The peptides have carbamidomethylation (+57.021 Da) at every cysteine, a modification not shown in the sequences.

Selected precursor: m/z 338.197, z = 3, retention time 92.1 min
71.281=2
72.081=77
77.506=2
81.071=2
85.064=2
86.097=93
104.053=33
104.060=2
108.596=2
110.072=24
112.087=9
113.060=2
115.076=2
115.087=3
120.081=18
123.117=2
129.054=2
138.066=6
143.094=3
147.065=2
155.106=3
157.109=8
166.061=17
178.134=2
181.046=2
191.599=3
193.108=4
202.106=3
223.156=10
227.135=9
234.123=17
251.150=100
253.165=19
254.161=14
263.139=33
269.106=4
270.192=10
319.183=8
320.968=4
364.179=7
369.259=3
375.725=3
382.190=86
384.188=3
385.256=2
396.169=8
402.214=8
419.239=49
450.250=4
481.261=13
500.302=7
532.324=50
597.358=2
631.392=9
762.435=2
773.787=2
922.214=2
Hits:
1. LHMVLRPF | 99%
Modified residues: none; Elemental formula: C48H77N13O9S; Calculated mass: 1011.5688 Da; Share of listed intensity explained: 82%; Bonds covered: 6 of 7; Protein's organism: Homo sapiens
Fragment annotation: 251.15 -> b2; 86.10 -> L/I immonium; 382.19 -> b3; 72.08 -> V immonium; 532.32 -> y4; 419.24 -> y3; 263.14 -> y2; 104.05 -> M immonium; 110.07 -> H immonium; 120.08 -> F immonium; 254.16 -> internal-RP; 481.26 -> b4; 223.16 -> a2; 270.19 -> internal-LR; 112.09 -> R-17 immonium; 631.39 -> y5; 402.21 -> y3-17; 364.18 -> b3-18; 500.30 -> internal-MVLR; 269.11 -> internal-HM; 450.25 -> y7^2; 369.26 -> internal-VLR; 375.73 -> b6^2; 191.60 -> b3^2; 762.44 -> y6

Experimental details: Organism of origin: Homo sapiens. Sample details: material: peripheral blood mononuclear cell nuclear extract; treatment: none (nuclear proteome); extract: nuclear extract, FASP digest; method: label-free, SAX fractionation; fraction: SAX pH 3. The experiment used HCD for fragmentation.